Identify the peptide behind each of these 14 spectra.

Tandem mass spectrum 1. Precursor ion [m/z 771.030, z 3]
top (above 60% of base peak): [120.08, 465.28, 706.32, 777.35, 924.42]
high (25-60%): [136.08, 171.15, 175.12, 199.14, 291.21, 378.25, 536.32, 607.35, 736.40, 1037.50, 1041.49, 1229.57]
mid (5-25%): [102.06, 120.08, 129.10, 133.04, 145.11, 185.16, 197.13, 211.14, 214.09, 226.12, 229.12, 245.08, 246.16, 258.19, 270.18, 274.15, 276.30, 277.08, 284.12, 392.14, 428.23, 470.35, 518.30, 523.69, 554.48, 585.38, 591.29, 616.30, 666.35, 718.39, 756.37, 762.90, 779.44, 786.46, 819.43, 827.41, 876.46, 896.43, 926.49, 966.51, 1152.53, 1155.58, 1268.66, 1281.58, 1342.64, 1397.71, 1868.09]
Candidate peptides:
#1 (itraq4)-GPEYDAFLDEFM(ox)EAASSK(itraq4) | almost certain, 99%
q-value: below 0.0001
What each peak is: 120.08 (imm(F)); 777.35 (b6+); 924.42 (b7+); 706.32 (b5+); 465.28 (y3+); 536.32 (y4+); 291.21 (y1+); 378.25 (y2+); 736.40 (y6+); 607.35 (y5+); 136.08 (imm(Y)); 1152.53 (b9+); 428.23 (b3+); 277.08 (internal-M(ox)E); 1281.58 (b10+); 145.11 (intact tag); 245.08 (internal-DE); 229.12 (internal-LD); 591.29 (b4+); 102.06 (imm(E)); 896.43 (a7+); 718.39 (y6-H2O+); 518.30 (y4-H2O+); 392.14 (internal-DEF); 966.51 (y8-CH4SO+)

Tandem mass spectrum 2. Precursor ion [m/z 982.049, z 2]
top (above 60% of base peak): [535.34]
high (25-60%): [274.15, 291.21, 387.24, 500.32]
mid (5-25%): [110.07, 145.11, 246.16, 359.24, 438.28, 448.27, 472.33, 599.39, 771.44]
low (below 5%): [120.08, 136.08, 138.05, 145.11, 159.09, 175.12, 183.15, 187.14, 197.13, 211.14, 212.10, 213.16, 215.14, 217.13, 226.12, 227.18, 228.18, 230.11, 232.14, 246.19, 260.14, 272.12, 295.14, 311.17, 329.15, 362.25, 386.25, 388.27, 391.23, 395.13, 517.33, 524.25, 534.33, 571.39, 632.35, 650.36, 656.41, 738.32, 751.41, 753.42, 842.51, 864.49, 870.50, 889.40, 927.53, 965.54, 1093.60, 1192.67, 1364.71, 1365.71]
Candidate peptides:
#1 (itraq4)-EILVGDVGATITDPFK(itraq4) | almost certain, 99%
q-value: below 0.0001
What each peak is: 535.34 (y3+); 387.24 (b2+); 500.32 (b3+); 291.21 (y1+); 274.15 (b1+); 438.28 (y2+); 771.44 (b6+); 472.33 (a3+); 599.39 (b4+); 246.16 (a1+); 145.11 (intact tag); 359.24 (a2+); 650.36 (y4+); 751.41 (y5+); 120.08 (imm(F)); 517.33 (y3-H2O+); 230.11 (internal-GAT); 1093.60 (y9+); 571.39 (a4+); 656.41 (b5+); 187.14 (internal-TI-CO); 870.50 (b7+); 864.49 (y6+); 197.13 (internal-TI-H2O); 215.14 (internal-TI); 753.42 (b6-H2O+); 927.53 (b8+); 212.10 (internal-GAT-H2O); 965.54 (y7+); 1365.71 (y12+ M+1); 272.12 (internal-VGD); 329.15 (internal-GDVG); 227.18 (internal-IL); 632.35 (y4-H2O+); 213.16 (internal-LV); 1192.67 (y10+); 1364.71 (y12+); 842.51 (a7+)

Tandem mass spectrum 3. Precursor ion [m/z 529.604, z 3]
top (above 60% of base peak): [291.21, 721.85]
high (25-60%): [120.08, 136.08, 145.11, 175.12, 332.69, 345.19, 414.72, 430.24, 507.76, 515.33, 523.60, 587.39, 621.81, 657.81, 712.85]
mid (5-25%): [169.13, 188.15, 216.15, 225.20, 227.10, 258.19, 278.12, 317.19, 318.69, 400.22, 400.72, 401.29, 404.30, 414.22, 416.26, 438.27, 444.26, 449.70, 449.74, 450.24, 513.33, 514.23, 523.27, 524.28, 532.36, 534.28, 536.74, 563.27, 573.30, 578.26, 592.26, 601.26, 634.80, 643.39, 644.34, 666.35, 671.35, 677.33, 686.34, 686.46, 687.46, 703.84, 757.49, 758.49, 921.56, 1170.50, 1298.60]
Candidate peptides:
#1 (itraq4)-AEEVDPNFYSK(itraq4) | highly likely, 85%
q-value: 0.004
What each peak is: 291.21 (y1+); 523.60 (precursor-H2O+++); 136.08 (imm(Y)); 507.76 (y7++); 345.19 (b2+); 145.11 (intact tag); 120.08 (imm(F)); 621.81 (y9++); 573.30 (b4+); 677.33 (y10-H2O++); 450.24 (y6++); 524.28 (y3-NH3+); 216.15 (b1+); 188.15 (a1+); 686.34 (y10++); 317.19 (a2+); 671.35 (y4-NH3+)

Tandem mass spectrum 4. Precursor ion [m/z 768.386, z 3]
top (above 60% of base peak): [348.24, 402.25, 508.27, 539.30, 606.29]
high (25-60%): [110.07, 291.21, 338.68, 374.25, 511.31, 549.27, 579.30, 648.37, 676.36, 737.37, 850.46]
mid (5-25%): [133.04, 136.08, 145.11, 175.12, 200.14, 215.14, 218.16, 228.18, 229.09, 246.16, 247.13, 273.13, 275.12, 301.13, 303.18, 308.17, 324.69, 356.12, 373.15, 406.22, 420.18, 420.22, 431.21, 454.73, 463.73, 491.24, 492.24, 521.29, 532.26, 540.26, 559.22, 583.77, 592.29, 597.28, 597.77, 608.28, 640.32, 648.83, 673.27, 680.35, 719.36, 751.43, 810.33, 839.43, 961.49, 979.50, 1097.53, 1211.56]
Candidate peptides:
#1 (itraq4)-TGVHHYSGNNIELGTAC(cam)GK(itraq4) | almost certain, 99%
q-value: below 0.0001
What each peak is: 539.30 (b4+); 348.24 (y2+); 508.27 (y3+); 402.25 (b3+); 606.29 (b10++); 737.37 (y6+); 110.07 (imm(H)); 291.21 (y1+); 338.68 (b5++); 511.31 (a4+); 579.30 (y4+); 676.36 (b5+); 549.27 (b9++); 850.46 (y7+); 374.25 (a3+); 648.37 (a5+); 145.11 (intact tag); 420.22 (b6++); 680.35 (y5+); 301.13 (internal-HY); 597.77 (b10-NH3++); 839.43 (b6+); 136.08 (imm(Y)); 273.13 (internal-HY-CO); 979.50 (y8+); 961.49 (y8-H2O+); 1211.56 (b10+); 275.12 (internal-HH); 303.18 (b2+); 454.73 (b7-H2O++); 492.24 (b8++); 463.73 (b7++); 247.13 (internal-HH-CO); 218.16 (a1+); 246.16 (b1+); 719.36 (y6-H2O+); 373.15 (internal-SGNN); 597.28 (b10-H2O++); 540.26 (b9-H2O++); 1097.53 (b9+); 491.24 (y3-NH3+); 229.09 (internal-NN); 431.21 (internal-GVHH); 133.04 (imm(C(cam))); 521.29 (b4-H2O+)

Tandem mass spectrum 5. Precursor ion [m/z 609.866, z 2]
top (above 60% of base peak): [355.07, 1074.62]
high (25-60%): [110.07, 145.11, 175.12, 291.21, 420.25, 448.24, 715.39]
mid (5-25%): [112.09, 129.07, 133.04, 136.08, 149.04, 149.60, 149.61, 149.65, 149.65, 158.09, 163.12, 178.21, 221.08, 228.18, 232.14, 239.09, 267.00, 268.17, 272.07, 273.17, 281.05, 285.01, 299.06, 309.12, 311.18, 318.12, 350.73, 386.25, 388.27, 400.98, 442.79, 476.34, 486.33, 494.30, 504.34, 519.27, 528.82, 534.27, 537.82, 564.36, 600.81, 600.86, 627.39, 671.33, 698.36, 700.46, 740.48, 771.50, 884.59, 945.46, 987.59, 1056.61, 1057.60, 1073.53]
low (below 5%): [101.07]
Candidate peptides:
#1 (itraq4)-SK(itraq4)PVALC(cam)R | almost certain, 99%
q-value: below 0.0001
What each peak is: 715.39 (y6+); 175.12 (y1+); 145.11 (intact tag); 386.25 (b5++); 504.34 (b2+); 771.50 (b5+); 158.09 (y1-NH3+); 350.73 (b4++); 987.59 (y7+); 318.12 (y2-NH3+); 494.30 (y7++); 600.86 (precursor-H2O++); 486.33 (b2-H2O+); 232.14 (b1+); 476.34 (a2+); 268.17 (internal-PVA); 700.46 (b4+); 112.09 (imm(R-NH3)); 133.04 (imm(C(cam))); 884.59 (b6+); 698.36 (y6-NH3+); 442.79 (b6++); 519.27 (y4+)

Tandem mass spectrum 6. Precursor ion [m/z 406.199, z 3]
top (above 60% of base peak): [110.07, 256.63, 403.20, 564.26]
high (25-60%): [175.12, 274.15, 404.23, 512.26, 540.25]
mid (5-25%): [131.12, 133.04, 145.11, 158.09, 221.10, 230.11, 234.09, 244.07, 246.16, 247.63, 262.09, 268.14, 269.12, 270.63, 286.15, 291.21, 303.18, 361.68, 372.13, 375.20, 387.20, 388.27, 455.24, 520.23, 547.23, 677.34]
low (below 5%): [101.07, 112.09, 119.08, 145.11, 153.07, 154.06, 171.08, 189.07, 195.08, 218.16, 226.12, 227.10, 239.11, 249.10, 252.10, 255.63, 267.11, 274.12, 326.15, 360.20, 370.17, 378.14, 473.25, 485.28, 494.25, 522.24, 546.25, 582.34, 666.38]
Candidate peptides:
#1 (itraq4)-EEHLC(cam)TQR | almost certain, 99%
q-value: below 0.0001
What each peak is: 110.07 (imm(H)); 564.26 (y4+); 403.20 (b2+); 540.25 (b3+); 175.12 (y1+); 512.26 (a3+); 274.15 (b1+); 404.23 (y3+); 677.34 (y5+); 375.20 (a2+); 286.15 (y2-NH3+); 270.63 (b3++); 246.16 (a1+); 303.18 (y2+); 547.23 (y4-NH3+); 133.04 (imm(C(cam))); 145.11 (intact tag); 230.11 (internal-TQ); 158.09 (y1-NH3+); 387.20 (y3-NH3+); 234.09 (internal-C(cam)T-CO); 262.09 (internal-C(cam)T); 244.07 (internal-C(cam)T-H2O); 546.25 (y4-H2O+); 267.11 (internal-EH); 249.10 (internal-EH-H2O); 112.09 (imm(R-NH3)); 522.24 (b3-H2O+); 101.07 (imm(Q)); 239.11 (internal-EH-CO)

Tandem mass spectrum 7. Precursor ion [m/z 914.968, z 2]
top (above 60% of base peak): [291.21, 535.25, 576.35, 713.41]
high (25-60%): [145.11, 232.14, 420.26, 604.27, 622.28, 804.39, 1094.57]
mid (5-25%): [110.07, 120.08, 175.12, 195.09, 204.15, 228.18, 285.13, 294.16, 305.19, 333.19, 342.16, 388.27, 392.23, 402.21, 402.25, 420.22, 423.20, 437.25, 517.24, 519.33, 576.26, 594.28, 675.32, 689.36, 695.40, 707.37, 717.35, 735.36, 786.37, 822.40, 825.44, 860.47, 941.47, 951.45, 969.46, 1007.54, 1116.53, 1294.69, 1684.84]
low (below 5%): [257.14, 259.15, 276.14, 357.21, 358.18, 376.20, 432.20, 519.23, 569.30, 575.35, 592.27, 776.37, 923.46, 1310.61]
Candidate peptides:
#1 (itraq4)-STSDSISFFHGVEK(itraq4) | almost certain, 99%
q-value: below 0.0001
What each peak is: 576.35 (y4+); 535.25 (b4+); 291.21 (y1+); 713.41 (y5+); 622.28 (b5+); 420.26 (y2+); 804.39 (b7-H2O+); 604.27 (b5-H2O+); 145.11 (intact tag); 1094.57 (y8+); 232.14 (b1+); 860.47 (y6+); 717.35 (b6-H2O+); 110.07 (imm(H)); 822.40 (b7+); 402.25 (y2-H2O+); 951.45 (b8-H2O+); 204.15 (a1+); 519.33 (y3+); 735.36 (b6+); 195.09 (internal-HG); 423.20 (internal-HGVE); 517.24 (b4-H2O+); 420.22 (b3+); 1007.54 (y7+); 969.46 (b8+); 342.16 (internal-FHG); 402.21 (b3-H2O+); 333.19 (b2+); 707.37 (a6+); 1294.69 (y10+); 1116.53 (b9+); 285.13 (internal-FH); 594.28 (a5+); 120.08 (imm(F)); 294.16 (internal-HGV); 392.23 (a3+); 695.40 (y5-H2O+); 941.47 (a8+); 305.19 (a2+); 1310.61 (b11+); 432.20 (internal-FFH); 519.23 (internal-SFFH); 257.14 (internal-FH-CO)

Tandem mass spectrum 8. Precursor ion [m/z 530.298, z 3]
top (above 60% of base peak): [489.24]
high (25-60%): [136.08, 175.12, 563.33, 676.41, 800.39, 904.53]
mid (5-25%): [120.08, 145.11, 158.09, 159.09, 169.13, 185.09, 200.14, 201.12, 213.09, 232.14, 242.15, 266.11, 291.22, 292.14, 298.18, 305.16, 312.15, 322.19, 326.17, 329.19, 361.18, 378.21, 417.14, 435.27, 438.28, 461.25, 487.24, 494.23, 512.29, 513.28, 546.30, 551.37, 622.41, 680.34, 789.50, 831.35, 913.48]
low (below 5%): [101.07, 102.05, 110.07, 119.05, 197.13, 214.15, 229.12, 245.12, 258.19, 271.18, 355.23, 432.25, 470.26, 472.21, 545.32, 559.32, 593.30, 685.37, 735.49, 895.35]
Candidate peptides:
#1 (itraq4)-SEQPVDILQIFR | almost certain, 99%
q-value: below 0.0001
What each peak is: 489.24 (b3+); 904.53 (y7+); 800.39 (b6+); 175.12 (y1+); 676.41 (y5+); 563.33 (y4+); 789.50 (y6+); 435.27 (y3+); 169.13 (internal-PV-CO); 312.15 (internal-PVD); 120.08 (imm(F)); 361.18 (b2+); 201.12 (internal-DI-CO); 145.11 (intact tag); 322.19 (y2+); 546.30 (y4-NH3+); 305.16 (y2-NH3+); 242.15 (internal-LQ); 461.25 (a3+); 232.14 (b1+); 158.09 (y1-NH3+); 913.48 (b7+); 229.12 (internal-DI); 685.37 (b5+); 545.32 (y4-H2O+); 197.13 (internal-PV); 472.21 (b3-NH3+); 214.15 (internal-LQ-CO); 470.26 (internal-DILQ); 101.07 (imm(Q)); 102.05 (imm(E)); 355.23 (internal-ILQ)

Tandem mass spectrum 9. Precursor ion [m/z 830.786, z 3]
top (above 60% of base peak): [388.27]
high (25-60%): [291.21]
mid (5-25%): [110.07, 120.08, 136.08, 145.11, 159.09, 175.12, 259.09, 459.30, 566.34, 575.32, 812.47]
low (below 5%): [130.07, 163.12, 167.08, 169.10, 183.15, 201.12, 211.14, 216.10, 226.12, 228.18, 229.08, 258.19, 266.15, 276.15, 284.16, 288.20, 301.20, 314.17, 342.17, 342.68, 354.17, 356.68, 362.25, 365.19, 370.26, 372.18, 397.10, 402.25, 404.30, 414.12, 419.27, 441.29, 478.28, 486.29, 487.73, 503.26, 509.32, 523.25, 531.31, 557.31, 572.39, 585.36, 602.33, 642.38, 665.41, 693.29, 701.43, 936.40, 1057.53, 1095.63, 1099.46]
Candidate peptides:
#1 (ac)-ADLANEEK(itraq4)PAVAPSVFVFQK(itraq4) | highly likely, 90%
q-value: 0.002
What each peak is: 291.21 (y1+); 145.11 (intact tag); 566.34 (y3+); 120.08 (imm(F)); 402.25 (y2-NH3+); 342.17 (b3+); 1057.53 (b8+); 1095.63 (y8+); 314.17 (a3+); 266.15 (internal-PSV-H2O); 665.41 (y4+); 419.27 (y2+); 441.29 (internal-K(itraq4)PA); 229.08 (b2+); 284.16 (internal-PSV)

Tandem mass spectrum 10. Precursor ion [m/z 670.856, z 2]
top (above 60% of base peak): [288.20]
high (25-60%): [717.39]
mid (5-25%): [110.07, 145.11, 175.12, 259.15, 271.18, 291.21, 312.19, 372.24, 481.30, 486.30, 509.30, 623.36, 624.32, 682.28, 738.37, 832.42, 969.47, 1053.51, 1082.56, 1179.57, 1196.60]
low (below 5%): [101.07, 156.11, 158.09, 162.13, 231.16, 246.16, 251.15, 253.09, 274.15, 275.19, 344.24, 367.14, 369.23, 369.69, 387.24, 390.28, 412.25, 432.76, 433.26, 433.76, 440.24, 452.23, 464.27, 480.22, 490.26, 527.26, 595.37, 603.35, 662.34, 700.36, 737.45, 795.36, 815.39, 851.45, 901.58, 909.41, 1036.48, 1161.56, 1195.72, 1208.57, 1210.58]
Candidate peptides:
#1 (itraq4)-NLHDNLSDLR | almost certain, 99%
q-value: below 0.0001
What each peak is: 288.20 (y2+); 717.39 (y6+); 259.15 (b1+); 175.12 (y1+); 969.47 (y8+); 832.42 (y7+); 145.11 (intact tag); 372.24 (b2+); 110.07 (imm(H)); 1082.56 (y9+); 624.32 (b4+); 1053.51 (b8+); 481.30 (a3+); 271.18 (y2-NH3+); 738.37 (b5+); 509.30 (b3+); 231.16 (a1+); 158.09 (y1-NH3+); 700.36 (y6-NH3+); 344.24 (a2+); 253.09 (internal-HD); 603.35 (y5+); 251.15 (internal-LH); 369.69 (b5++); 480.22 (internal-LHDN); 490.26 (y4+); 851.45 (b6+); 527.26 (b8++); 367.14 (internal-HDN); 662.34 (precursor-NH3++); 1036.48 (b8-NH3+); 815.39 (y7-NH3+)

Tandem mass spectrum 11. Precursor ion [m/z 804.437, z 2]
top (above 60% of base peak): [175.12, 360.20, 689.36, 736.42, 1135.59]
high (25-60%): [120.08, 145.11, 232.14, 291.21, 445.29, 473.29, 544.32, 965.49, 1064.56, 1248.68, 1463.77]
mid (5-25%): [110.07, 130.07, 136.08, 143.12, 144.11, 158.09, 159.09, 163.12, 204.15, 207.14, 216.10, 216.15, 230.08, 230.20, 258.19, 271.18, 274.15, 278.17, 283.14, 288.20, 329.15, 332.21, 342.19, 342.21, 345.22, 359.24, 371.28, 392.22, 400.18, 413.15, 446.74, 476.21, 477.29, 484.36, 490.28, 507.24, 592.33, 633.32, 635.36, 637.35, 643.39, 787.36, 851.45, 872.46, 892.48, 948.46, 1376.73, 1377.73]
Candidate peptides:
#1 (itraq4)-SQIAVNDVFMALR | almost certain, 99%
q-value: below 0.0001
What each peak is: 175.12 (y1+); 360.20 (b2+); 736.42 (y6+); 1135.59 (y10+); 145.11 (intact tag); 473.29 (b3+); 120.08 (imm(F)); 544.32 (b4+); 1064.56 (y9+); 232.14 (b1+); 965.49 (y8+); 445.29 (a3+); 1248.68 (y11+); 342.19 (b2-H2O+); 329.15 (internal-VND); 400.18 (internal-AVND); 872.46 (b7+); 158.09 (y1-NH3+); 332.21 (a2+); 204.15 (a1+); 271.18 (y2-NH3+); 643.39 (b5+); 1377.73 (y12+ M+1); 851.45 (y7+); 637.35 (y5+); 1376.73 (y12+); 288.20 (y2+); 342.21 (y3-NH3+); 476.21 (internal-NDVF); 230.08 (internal-ND); 948.46 (y8-NH3+); 359.24 (y3+); 490.28 (y4+)

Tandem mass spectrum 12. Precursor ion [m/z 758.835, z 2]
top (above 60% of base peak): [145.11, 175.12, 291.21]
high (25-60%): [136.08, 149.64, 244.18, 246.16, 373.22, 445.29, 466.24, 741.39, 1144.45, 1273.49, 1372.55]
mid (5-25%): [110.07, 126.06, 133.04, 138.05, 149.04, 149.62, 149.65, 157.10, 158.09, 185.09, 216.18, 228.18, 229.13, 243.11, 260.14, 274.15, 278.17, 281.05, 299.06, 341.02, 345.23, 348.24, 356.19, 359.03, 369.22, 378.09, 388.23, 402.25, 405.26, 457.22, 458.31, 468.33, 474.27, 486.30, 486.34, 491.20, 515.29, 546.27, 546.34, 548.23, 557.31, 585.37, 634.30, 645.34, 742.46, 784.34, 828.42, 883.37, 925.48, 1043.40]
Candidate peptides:
#1 (itraq4)-VETC(cam)GC(cam)AEGYAR | almost certain, 99%
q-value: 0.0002
What each peak is: 145.11 (intact tag); 175.12 (y1+); 466.24 (y4+); 373.22 (b2+); 1273.49 (y11+); 246.16 (y2+); 136.08 (imm(Y)); 1144.45 (y10+); 244.18 (b1+); 158.09 (y1-NH3+); 216.18 (a1+); 474.27 (b3+); 883.37 (y8+); 1043.40 (y9+); 229.13 (y2-NH3+); 345.23 (a2+); 378.09 (internal-C(cam)GC(cam)); 133.04 (imm(C(cam))); 634.30 (b4+)

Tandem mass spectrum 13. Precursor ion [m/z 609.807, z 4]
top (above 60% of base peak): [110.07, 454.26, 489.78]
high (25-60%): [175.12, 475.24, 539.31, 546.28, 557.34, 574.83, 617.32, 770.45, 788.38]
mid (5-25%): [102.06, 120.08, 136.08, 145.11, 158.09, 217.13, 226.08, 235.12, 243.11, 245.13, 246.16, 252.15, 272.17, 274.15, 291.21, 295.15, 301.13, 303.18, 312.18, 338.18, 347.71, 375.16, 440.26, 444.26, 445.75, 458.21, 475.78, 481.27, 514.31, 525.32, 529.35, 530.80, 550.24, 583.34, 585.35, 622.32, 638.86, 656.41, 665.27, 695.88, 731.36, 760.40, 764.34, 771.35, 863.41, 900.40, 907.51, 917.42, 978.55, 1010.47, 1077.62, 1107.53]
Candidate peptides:
#1 (itraq4)-ELGLVNHAVAQNEEGNAAYHR | almost certain, 99%
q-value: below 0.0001
What each peak is: 489.78 (b8++); 454.26 (b7++); 110.07 (imm(H)); 770.45 (b6+); 539.31 (b9++); 788.38 (y7+); 175.12 (y1+); 546.28 (y4+); 574.83 (b10++); 475.24 (y3+); 557.34 (b4+); 617.32 (y5+); 656.41 (b5+); 102.06 (imm(E)); 312.18 (y2+); 917.42 (y8+); 444.26 (b3+); 638.86 (b11++); 731.36 (y6+); 771.35 (y7-NH3+); 295.15 (y2-NH3+); 695.88 (b12++); 445.75 (b7-NH3++); 529.35 (a4+); 274.15 (b1+); 481.27 (b8-NH3++); 136.08 (imm(Y)); 145.11 (intact tag); 907.51 (b7+); 158.09 (y1-NH3+); 978.55 (b8+); 900.40 (y8-NH3+); 301.13 (internal-YH); 760.40 (b13++); 1077.62 (b9+); 243.11 (internal-QN); 246.16 (a1+); 530.80 (b9-NH3++); 458.21 (y3-NH3+)

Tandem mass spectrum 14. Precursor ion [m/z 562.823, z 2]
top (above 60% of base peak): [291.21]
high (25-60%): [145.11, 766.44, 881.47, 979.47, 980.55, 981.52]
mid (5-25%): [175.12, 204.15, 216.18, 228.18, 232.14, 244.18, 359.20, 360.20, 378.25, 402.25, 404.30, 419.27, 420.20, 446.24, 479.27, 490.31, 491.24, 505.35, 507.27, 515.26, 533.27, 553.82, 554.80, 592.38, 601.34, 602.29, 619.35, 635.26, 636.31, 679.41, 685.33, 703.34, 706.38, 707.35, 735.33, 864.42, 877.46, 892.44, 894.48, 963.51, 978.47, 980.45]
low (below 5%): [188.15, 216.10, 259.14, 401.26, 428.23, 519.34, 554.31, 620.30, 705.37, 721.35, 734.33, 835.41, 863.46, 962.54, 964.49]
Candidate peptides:
#1 (itraq4)-VDSSSTIK(itraq4) | almost certain, 99%
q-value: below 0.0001
What each peak is: 291.21 (y1+); 145.11 (intact tag); 766.44 (y6+); 881.47 (y7+); 404.30 (y2+); 359.20 (b2+); 703.34 (b6-H2O+); 592.38 (y4+); 505.35 (y3+); 679.41 (y5+); 216.18 (a1+); 244.18 (b1+); 553.82 (precursor-H2O++); 602.29 (b5-H2O+); 533.27 (b4+); 515.26 (b4-H2O+); 446.24 (b3+); 620.30 (b5+); 863.46 (y7-H2O+); 428.23 (b3-H2O+); 554.31 (precursor-NH3++); 721.35 (b6+)

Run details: This one is from Mus musculus. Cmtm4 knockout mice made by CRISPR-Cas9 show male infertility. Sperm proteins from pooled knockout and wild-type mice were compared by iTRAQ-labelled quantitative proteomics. Experimental condition: material: sperm; itraq mix: Cmtm4 knockout and wild type. The digestion used trypsin. Spectra were acquired on Q Exactive.